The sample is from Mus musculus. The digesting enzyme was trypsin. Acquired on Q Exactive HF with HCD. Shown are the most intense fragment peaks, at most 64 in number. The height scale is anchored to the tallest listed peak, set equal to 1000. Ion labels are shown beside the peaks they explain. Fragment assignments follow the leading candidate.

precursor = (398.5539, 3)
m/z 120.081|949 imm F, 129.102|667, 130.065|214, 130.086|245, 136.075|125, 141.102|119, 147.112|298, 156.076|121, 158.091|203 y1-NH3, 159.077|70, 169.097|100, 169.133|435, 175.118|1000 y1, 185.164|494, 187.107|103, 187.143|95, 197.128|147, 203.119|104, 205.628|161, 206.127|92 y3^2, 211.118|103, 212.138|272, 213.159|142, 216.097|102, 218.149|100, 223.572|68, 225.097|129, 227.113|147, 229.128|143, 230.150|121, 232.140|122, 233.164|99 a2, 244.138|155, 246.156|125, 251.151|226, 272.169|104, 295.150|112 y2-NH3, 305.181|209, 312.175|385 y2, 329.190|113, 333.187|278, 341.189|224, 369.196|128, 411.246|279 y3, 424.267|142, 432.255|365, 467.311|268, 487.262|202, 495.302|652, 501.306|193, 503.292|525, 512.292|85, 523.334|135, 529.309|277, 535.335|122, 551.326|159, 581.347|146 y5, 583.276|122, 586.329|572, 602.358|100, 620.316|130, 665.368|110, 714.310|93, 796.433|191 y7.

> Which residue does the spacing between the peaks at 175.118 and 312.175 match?
The step is 137.057; histidine (H) has residue mass 137.059 and matches it.

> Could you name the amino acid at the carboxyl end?
R, arginine.

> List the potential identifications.
FLHSQGLVHR 95%

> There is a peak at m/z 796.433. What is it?
The peak at m/z 796.433 comes from y7, that is, the last 7 residues (SQGLVHR), charge 1+.

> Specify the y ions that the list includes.
y1, y2, y3, y5 and y7.

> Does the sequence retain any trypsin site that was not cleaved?
Count: 0.